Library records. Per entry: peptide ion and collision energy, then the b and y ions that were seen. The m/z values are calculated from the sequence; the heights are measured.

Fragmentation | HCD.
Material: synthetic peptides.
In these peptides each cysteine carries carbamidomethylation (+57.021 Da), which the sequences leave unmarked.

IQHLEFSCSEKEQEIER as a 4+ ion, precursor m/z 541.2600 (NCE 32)
175.1190 [18] [y1]  242.1499 [5] [b2]  304.1616 [13] [y2]  311.1714 [10] [b5(2+)]  379.2088 [23] [b3]  384.7056 [6] [b6(2+)]
417.2456 [21] [y3]  436.5347 [5] [y10(3+)]  466.2458 [21] [y7(2+)]  492.2929 [9] [b4]  530.7671 [7] [y8(2+)]  546.2882 [17] [y4]
574.2831 [58] [y9(2+)]  621.3355 [100] [b5]  640.9634 [6] [y15(3+)]  654.2985 [57] [y10(2+)]  674.3468 [20] [y5]  680.3217 [3] [b11(2+)]
697.8145 [45] [y11(2+)]  744.8430 [2] [b12(2+)]  768.4039 [24] [b6]  771.3486 [14] [y12(2+)]  803.3893 [31] [y6]  835.8699 [5] [y13(2+)]
855.4359 [4] [b7]  892.4120 [6] [y14(2+)]  931.4843 [11] [y7]  1060.5270 [5] [y8]  1147.5590 [6] [y9]

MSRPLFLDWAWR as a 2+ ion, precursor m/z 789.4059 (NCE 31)
175.1190 [30] [y1]  375.1809 [40] [b3]  618.3147 [100] [y4]  960.4971 [90] [b8]  1203.6310 [50] [y9]  1217.6135 [20] [b10]

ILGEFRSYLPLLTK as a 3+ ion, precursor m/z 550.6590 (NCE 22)
227.1754 [15] [b2]  571.3813 [2] [y5]  619.3688 [3] [y10(2+)]  683.8901 [1] [y11(2+)]  712.4008 [100] [y12(2+)]  768.9429 [27] [y13(2+)]

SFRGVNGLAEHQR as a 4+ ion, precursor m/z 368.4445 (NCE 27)
175.1190 [15] [y1]  196.1080 [2] [b3(2+)]  220.6219 [35] [y3(2+)]  235.1077 [5] [b2]  251.8049 [3] [y6(3+)]  274.1530 [2] [b5(2+)]
303.1775 [33] [y2]  320.6617 [88] [y5(2+)]  331.1745 [2] [b6(2+)]  359.6852 [4] [b7(2+)]  377.2037 [23] [y6(2+)]  391.2088 [8] [b3]
405.7145 [49] [y7(2+)]  412.8900 [18] [y11(3+)]  440.2365 [63] [y3]  448.2303 [22] [b4]  461.9128 [20] [y12(3+)]  462.7359 [20] [y8(2+)]
547.2987 [33] [b5]  569.2791 [54] [y4]  640.3162 [100] [y5]  661.3416 [4] [b6]  718.3631 [6] [b7]  753.4002 [4] [y6]
810.4217 [3] [y7]

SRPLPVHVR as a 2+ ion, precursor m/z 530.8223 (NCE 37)
175.1190 [52] [y1]  244.1404 [34] [b2]  274.1874 [5] [y2]  276.1686 [2] [b5(2+)]  304.1874 [7] [y5(2+)]  360.7294 [1] [y6(2+)]
394.2323 [23] [b7(2+)]  409.2558 [6] [y7(2+)]  411.2463 [3] [y3]  443.7665 [4] [b8(2+)]  454.2773 [5] [b4]  487.3063 [2] [y8(2+)]
510.3147 [2] [y4]  607.3674 [41] [y5]  650.3984 [27] [b6]  720.4515 [6] [y6]  787.4573 [12] [b7]  817.5043 [100] [y7]
886.5258 [7] [b8]

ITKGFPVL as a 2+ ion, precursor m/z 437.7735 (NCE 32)
132.1019 [100] [y1]  215.1390 [15] [b2]  231.1703 [12] [y2]  322.6920 [40] [b6(2+)]  328.2231 [31] [y3]  343.2340 [5] [b3]
400.2554 [6] [b4]  547.3239 [87] [b5]  644.3766 [25] [b6]  660.4079 [20] [y6]  743.4450 [24] [b7]  761.4556 [35] [y7]

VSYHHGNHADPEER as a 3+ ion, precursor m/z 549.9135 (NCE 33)
175.1190 [10] [y1]  187.1077 [6] [b2]  265.6321 [4] [y4(2+)]  304.1616 [23] [y2]  427.1936 [7] [y7(2+)]  433.2041 [1] [y3]
466.7097 [14] [b8(2+)]  484.2150 [2] [y8(2+)]  487.2299 [5] [b4]  502.2283 [6] [b9(2+)]  512.7258 [8] [y9(2+)]  530.2569 [100] [y4]
559.7418 [21] [b10(2+)]  581.2552 [36] [y10(2+)]  624.2889 [2] [b5]  645.2839 [19] [y5]  649.7847 [17] [y11(2+)]  672.7894 [3] [b12(2+)]
716.3210 [15] [y6]  731.3163 [10] [y12(2+)]  774.8323 [21] [y13(2+)]  795.3533 [6] [b7]  853.3799 [3] [y7]  967.4228 [2] [y8]
1024.4442 [7] [y9]  1118.4762 [1] [b10]  1161.5032 [3] [y10]